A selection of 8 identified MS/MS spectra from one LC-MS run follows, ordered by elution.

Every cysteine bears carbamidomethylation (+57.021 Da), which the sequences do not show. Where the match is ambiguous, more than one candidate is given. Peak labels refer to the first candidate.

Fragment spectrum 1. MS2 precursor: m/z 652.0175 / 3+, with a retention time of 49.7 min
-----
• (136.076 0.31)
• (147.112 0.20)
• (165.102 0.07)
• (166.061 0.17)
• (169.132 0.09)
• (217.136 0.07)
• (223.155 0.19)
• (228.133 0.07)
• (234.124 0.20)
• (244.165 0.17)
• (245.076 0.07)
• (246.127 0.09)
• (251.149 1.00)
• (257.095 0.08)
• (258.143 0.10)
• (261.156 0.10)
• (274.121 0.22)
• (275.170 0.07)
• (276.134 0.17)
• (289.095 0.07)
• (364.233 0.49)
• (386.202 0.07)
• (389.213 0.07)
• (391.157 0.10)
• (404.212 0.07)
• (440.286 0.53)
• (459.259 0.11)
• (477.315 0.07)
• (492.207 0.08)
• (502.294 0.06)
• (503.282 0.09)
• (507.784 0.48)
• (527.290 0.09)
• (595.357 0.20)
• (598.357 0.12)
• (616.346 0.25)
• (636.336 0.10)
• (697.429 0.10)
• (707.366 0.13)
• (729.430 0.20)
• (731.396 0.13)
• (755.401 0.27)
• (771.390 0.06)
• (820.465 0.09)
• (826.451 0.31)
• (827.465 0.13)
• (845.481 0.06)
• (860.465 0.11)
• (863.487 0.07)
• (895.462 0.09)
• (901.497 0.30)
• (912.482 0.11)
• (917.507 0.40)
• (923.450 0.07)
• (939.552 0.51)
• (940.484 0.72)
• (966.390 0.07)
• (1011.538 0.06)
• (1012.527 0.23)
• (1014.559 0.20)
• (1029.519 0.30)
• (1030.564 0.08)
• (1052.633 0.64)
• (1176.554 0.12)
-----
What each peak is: 147.112 (y1 +K), 244.165 (y2 +P), 636.336 (y6), 707.366 (y7 +A), 820.465 (y8 +L), 917.507 (y9 +P), 459.259 (y9²⁺), 1014.559 (y10 +P), 507.784 (y10²⁺), 527.290 (b4), 755.401 (b6 +ID), 826.451 (b7 +A), 940.484 (b8 +N), 246.127 (y4-NH3²⁺), 923.450 (b8-NH3), 895.462 (b17-H2O²⁺), 912.482 (a8), 136.076 (Imm-Y)
Best candidate: LRQEIDANPPLAGAYTPK - 0.99
Chemical formula: C87H140N24O27
Calculated monoisotopic mass: 1953.0320 Da
Precursor error: -0.7 ppm
Share of listed intensity explained: 33%
Residues the ladder does not order: L1-E4, I5-D6, G13-T16
Probably mixed in: LHIIEVGTPPVK (2+), giving 251.149 (b2), 364.233 (b3), 440.286 (y4), 477.315 (b4), 598.357 (y6), 939.552 (y9), 1052.633 (y10)

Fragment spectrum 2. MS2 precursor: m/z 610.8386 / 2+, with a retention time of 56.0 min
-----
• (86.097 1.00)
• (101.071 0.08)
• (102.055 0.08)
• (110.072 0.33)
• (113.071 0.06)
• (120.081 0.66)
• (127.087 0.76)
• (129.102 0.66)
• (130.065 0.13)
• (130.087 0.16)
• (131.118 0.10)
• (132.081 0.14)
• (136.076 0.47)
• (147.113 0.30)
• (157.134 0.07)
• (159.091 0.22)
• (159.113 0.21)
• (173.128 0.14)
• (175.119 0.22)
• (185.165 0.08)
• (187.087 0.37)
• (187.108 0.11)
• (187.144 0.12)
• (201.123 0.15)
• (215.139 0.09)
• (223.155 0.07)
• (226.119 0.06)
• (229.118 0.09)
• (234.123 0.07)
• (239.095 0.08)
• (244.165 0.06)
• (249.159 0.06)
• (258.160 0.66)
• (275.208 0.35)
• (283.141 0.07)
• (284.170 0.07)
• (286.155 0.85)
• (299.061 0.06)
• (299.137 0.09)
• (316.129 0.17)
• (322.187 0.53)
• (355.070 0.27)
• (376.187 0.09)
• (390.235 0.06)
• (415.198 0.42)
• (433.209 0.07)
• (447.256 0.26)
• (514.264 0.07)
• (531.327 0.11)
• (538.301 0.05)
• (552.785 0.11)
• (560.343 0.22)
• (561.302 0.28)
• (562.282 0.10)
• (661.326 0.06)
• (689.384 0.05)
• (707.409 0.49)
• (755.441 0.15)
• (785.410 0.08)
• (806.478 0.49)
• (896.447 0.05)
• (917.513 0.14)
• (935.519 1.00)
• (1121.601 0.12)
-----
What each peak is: 147.113 (y1 +K), 275.208 (y2 +K), 390.235 (y3 +D), 447.256 (y4 +G), 560.343 (y5 +I), 707.409 (y6 +F), 806.478 (y7 +V), 935.519 (y8 +E), 1121.601 (y9 +W), 561.302 (y9²⁺), 286.155 (b2 +VW), 415.198 (b3 +E), 514.264 (b4 +V), 129.102 (y1-H2O), 130.087 (y1-NH3), 917.513 (y8-H2O), 552.785 (y9-NH3²⁺), 258.160 (a2), 201.123 (int. EV-CO), 229.118 (int. EV), 316.129 (int. WE), 376.187 (int. EVF), 433.209 (int. FIGD), 86.097 (Imm-L/I), 102.055 (Imm-E), 120.081 (Imm-F), 159.091 (Imm-W)
Best candidate: VWEVFIGDKK - 0.99
Chemical formula: C59H89N13O15
Calculated monoisotopic mass: 1219.6601 Da
Precursor error: +2.1 ppm
Share of listed intensity explained: 62%
Residues the ladder does not order: none

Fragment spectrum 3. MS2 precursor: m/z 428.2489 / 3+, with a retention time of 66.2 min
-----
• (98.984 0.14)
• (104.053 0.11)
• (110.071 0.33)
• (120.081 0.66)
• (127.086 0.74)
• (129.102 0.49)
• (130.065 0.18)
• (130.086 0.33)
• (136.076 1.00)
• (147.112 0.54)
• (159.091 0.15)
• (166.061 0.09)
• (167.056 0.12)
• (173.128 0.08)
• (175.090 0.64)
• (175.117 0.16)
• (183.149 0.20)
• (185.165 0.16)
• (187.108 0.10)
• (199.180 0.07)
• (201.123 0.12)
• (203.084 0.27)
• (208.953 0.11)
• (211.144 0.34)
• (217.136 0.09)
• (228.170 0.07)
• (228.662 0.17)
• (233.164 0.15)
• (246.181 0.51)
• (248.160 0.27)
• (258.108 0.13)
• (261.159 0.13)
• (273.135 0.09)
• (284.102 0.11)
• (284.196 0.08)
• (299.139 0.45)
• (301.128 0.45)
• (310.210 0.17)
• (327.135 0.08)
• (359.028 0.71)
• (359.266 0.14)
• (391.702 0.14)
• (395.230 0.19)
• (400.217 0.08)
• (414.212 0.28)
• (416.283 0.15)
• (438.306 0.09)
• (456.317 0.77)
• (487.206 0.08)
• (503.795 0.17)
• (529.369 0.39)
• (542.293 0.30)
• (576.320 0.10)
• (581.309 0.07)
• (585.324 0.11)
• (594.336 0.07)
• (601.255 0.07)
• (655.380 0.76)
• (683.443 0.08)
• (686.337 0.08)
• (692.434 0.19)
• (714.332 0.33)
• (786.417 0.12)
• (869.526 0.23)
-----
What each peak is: 147.112 (y1 +K), 246.181 (y2 +V), 359.266 (y3 +L), 456.317 (y4 +P), 228.662 (y4²⁺), 683.443 (y6 +NL), 869.526 (y7 +W), 503.795 (y8²⁺ +H), 585.324 (y9²⁺ +Y), 414.212 (b3 +IYH), 714.332 (b5 +WN), 129.102 (y1-H2O), 130.086 (y1-NH3), 228.170 (y2-H2O), 438.306 (y4-H2O), 686.337 (a5), 310.210 (int. PLV), 487.206 (int. YHW), 110.071 (Imm-H), 136.076 (Imm-Y), 159.091 (Imm-W)
Best candidate: IYHWNLPLVK - 0.99
Chemical formula: C64H95N15O13
Calculated monoisotopic mass: 1281.7234 Da
Precursor error: +1.2 ppm
Share of listed intensity explained: 39%
Residues the ladder does not order: none
Probably mixed in: AMLFFTK (2+), giving 203.084 (b2), 248.160 (y2), 395.230 (y3), 542.293 (y4), 655.380 (y5), 786.417 (y6)

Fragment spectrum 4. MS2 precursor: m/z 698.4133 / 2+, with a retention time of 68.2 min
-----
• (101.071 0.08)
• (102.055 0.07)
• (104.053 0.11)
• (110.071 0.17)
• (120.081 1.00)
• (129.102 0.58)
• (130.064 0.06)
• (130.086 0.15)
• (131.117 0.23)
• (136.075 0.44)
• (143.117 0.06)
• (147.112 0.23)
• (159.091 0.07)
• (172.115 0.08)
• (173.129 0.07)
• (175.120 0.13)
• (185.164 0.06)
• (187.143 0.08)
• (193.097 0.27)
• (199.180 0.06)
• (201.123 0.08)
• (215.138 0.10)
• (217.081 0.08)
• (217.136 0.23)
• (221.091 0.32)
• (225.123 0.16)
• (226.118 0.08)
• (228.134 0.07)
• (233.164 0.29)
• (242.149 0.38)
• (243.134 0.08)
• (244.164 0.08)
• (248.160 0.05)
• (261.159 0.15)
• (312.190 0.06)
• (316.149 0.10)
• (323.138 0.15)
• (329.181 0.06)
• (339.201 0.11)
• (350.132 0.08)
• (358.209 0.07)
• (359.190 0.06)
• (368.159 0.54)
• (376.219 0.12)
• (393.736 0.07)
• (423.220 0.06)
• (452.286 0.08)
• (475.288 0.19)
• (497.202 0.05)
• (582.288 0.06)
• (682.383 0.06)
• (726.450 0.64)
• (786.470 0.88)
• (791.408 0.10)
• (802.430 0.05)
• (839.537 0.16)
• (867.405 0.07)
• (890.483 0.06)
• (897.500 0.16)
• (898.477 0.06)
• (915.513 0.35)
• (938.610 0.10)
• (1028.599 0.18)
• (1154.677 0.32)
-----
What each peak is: 147.112 (y1 +K), 726.450 (y6), 839.537 (y7 +I), 938.610 (y8 +V), 1154.677 (y10 +SE), 242.149 (b2 +LQ), 329.181 (b3 +S), 129.102 (y1-H2O), 130.086 (y1-NH3), 225.123 (b2-NH3), 101.071 (Imm-Q), 102.055 (Imm-E)
Best candidate: LQSEVIPQLLQK - 0.99
Chemical formula: C63H110N16O19
Calculated monoisotopic mass: 1394.8133 Da
Precursor error: -0.9 ppm
Share of listed intensity explained: 26%
Residues the ladder does not order: L1-Q2, P7-Q11

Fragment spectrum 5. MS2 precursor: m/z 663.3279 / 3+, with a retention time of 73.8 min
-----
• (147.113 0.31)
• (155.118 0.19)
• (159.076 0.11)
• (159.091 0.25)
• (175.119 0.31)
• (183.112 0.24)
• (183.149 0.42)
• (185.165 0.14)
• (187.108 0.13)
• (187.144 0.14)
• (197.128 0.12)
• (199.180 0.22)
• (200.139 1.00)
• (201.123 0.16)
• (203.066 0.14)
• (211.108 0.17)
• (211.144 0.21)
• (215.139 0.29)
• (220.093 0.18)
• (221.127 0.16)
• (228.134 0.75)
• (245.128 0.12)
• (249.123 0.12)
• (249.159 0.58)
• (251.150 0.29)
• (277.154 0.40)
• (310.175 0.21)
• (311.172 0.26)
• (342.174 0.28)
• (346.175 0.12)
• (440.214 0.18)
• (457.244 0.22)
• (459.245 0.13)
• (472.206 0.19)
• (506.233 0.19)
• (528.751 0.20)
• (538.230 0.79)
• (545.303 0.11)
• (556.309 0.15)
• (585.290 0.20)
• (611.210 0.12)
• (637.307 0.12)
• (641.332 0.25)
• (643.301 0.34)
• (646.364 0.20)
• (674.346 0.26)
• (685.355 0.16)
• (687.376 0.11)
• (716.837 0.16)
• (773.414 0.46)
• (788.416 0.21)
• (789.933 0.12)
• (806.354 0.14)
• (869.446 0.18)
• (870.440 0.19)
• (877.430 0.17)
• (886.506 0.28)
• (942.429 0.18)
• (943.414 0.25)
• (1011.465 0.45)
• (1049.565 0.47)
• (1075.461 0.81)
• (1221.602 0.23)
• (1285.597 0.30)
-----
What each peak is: 175.119 (y1 +R), 459.245 (y3 +HF), 1075.461 (y8), 538.230 (y8²⁺), 1285.597 (y10 +PI), 643.301 (y10²⁺), 716.837 (y11²⁺ +F), 228.134 (b2 +NL), 342.174 (b3 +N), 556.309 (b5 +IT), 1011.465 (y8-CH4SO), 506.233 (y8-CH4SO²⁺), 1221.602 (y10-CH4SO), 211.108 (b2-NH3), 200.139 (a2), 346.175 (int. TFP)
Best candidate: NLNITFPIPDM[+15.9949]QEHFR - 0.90
Chemical formula: C89H134N24O26S
Calculated monoisotopic mass: 1986.9622 Da
Precursor error: -0.2 ppm
Share of listed intensity explained: 37%
Residues the ladder does not order: N1-L2, I4-T5, P7-I8, P9-E13, H14-F15

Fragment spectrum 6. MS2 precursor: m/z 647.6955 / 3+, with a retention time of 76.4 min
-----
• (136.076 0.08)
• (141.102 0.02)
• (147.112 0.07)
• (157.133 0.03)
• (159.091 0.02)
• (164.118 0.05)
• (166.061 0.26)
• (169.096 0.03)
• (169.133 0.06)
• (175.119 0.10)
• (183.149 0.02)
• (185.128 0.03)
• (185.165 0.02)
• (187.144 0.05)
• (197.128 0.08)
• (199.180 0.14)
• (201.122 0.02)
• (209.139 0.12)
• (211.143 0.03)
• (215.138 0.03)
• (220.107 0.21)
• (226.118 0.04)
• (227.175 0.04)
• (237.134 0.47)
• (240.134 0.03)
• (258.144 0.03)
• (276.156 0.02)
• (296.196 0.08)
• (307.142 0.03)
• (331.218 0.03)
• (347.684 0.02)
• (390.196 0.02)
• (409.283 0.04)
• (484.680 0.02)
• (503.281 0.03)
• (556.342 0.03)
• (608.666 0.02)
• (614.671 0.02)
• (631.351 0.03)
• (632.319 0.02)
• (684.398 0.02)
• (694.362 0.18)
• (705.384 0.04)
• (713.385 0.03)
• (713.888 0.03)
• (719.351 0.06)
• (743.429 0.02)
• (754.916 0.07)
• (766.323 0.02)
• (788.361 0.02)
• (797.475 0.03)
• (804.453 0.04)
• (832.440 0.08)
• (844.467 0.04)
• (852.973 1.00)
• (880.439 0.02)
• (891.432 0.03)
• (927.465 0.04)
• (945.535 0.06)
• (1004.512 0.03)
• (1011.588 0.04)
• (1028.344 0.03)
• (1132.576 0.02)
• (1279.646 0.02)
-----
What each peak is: 175.119 (y1 +R), 331.218 (y2 +R), 694.362 (y5 +AYE), 347.684 (y5²⁺), 705.384 (y11²⁺), 754.916 (y12²⁺ +V), 804.453 (y13²⁺ +V), 852.973 (y14²⁺ +P), 614.671 (y15³⁺ +H), 237.134 (b2 +VH), 891.432 (y7-NH3), 1004.512 (y8-NH3), 1132.576 (y9-NH3), 1279.646 (y10-NH3), 844.467 (y14-NH3²⁺), 209.139 (a2), 169.133 (int. PV-CO), 197.128 (int. PV), 296.196 (int. PVV), 409.283 (int. PVVL), 136.076 (Imm-Y)
Best candidate: VHPVVLFQIVDAYERR - 0.90
Chemical formula: C90H141N25O23
Calculated monoisotopic mass: 1940.0632 Da
Precursor error: +0.7 ppm
Share of listed intensity explained: 58%
Residues the ladder does not order: L6-D11, A12-E14

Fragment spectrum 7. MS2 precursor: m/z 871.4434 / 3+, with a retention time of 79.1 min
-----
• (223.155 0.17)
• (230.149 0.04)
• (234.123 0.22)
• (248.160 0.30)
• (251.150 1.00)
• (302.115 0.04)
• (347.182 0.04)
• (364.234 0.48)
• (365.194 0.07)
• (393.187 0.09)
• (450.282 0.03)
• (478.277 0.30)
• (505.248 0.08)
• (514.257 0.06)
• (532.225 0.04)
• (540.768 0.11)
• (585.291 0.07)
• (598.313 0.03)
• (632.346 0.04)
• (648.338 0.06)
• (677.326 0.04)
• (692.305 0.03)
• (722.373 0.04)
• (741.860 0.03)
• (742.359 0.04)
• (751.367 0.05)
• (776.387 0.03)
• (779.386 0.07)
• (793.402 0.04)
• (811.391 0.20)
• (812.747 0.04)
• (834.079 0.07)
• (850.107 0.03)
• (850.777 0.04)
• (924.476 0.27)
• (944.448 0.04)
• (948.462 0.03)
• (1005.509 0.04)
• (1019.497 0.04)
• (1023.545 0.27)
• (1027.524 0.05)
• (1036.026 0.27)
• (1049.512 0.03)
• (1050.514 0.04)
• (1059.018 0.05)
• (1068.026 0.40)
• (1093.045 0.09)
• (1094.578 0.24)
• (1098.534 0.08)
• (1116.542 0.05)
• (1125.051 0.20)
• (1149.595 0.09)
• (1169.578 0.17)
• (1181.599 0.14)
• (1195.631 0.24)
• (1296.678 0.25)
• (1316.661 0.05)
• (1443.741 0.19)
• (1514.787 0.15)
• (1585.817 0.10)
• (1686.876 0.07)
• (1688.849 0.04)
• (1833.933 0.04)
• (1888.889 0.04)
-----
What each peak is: 248.160 (y2 +TK), 648.338 (y5 +RED), 811.391 (y6 +Y), 924.476 (y7 +I), 1023.545 (y8 +V), 1094.578 (y9 +A), 1195.631 (y10 +T), 598.313 (y10²⁺), 1296.678 (y11 +T), 1443.741 (y12 +F), 722.373 (y12²⁺), 1514.787 (y13 +A), 1585.817 (y14 +A), 793.402 (y14²⁺), 1686.876 (y15 +T), 1833.933 (y16 +F), 1019.497 (y18²⁺ +GM[+15.9949]), 1068.026 (y19²⁺ +P), 1125.051 (y20²⁺ +N), 1181.599 (y21²⁺ +I), 251.150 (b2 +IH), 364.234 (b3 +I), 478.277 (b4 +N), 632.346 (b6 +PG), 779.386 (b7 +M[+15.9949]), 514.257 (b9²⁺ +FT), 1098.534 (b10 +A), 1169.578 (b11 +A), 585.291 (b11²⁺), 1316.661 (b12 +F), 1688.849 (b16), 230.149 (y2-H2O), 1036.026 (y19-CH4SO²⁺), 1059.018 (y19-H2O²⁺), 1093.045 (y20-CH4SO²⁺), 1116.542 (y20-NH3²⁺), 1149.595 (y21-CH4SO²⁺), 505.248 (b9-H2O²⁺), 540.768 (b10-H2O²⁺), 751.367 (b14-NH3²⁺), 223.155 (a2), 450.282 (a4), 850.107 (precursor-CH4SO³⁺), 302.115 (int. PGM[+15.9949]), 365.194 (int. HIN)
Best candidate: IHINPGM[+15.9949]FTAAFTTAVIYREDTK - 0.99
Chemical formula: C118H182N30O35S
Calculated monoisotopic mass: 2611.3105 Da
Precursor error: -0.8 ppm
Share of listed intensity explained: 87%
Residues the ladder does not order: I1-H2, R19-D21, T22-K23

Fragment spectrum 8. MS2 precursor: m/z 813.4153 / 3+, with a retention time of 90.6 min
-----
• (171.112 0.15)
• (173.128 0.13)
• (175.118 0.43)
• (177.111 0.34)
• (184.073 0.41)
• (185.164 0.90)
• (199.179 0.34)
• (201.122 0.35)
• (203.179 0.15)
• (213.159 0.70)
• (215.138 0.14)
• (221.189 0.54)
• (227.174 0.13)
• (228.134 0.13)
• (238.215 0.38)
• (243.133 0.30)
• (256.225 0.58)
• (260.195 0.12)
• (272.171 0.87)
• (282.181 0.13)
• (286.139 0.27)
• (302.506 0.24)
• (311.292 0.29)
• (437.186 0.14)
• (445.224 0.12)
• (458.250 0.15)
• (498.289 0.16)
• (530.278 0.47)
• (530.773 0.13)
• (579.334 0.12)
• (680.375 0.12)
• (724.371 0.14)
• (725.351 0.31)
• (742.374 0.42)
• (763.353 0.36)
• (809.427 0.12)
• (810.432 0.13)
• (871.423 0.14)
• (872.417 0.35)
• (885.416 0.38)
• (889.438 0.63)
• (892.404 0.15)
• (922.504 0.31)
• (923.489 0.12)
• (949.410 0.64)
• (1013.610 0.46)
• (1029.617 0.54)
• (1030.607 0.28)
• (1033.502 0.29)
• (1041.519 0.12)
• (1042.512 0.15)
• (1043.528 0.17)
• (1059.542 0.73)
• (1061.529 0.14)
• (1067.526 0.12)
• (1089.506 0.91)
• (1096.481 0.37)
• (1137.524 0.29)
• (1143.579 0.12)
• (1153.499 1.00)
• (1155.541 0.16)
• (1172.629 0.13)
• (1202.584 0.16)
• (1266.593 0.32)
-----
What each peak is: 175.118 (y1 +R), 272.171 (y2 +P), 458.250 (y3 +W), 763.353 (y6 +GM[+15.9949]T), 892.404 (y7 +E), 949.410 (y8 +G), 1096.481 (y9 +F), 1153.499 (y10 +G), 1266.593 (y11 +I), 742.374 (b7), 889.438 (b8 +F), 1059.542 (b10 +IG), 1172.629 (b11 +L), 885.416 (y8-CH4SO), 1089.506 (y10-CH4SO), 1202.584 (y11-CH4SO), 725.351 (b7-NH3), 871.423 (b8-H2O), 872.417 (b8-NH3), 1041.519 (b10-H2O), 1042.512 (b10-NH3)
Best candidate: QQGITDVFIGLIGFGEGM[+15.9949]TWPR - 0.90
Chemical formula: C111H168N28O32S
Calculated monoisotopic mass: 2437.2100 Da
Precursor error: +5.8 ppm
Share of listed intensity explained: 43%
Residues the ladder does not order: Q1-V7, I9-G10, G17-T19

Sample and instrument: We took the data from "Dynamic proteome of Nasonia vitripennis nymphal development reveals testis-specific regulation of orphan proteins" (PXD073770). Origin (species): Nasonia vitripennis. Tissues crushed in liquid nitrogen, lysed in PBS with 0.1% SDS and protease inhibitors; 15 µg short-run SDS-PAGE, single band in-gel reduced, alkylated, trypsin-digested; label-free nanoLC-MS/MS on Q Exactive HF. The peptides result from digestion with trypsin. Acquisition was done on Q Exactive HF.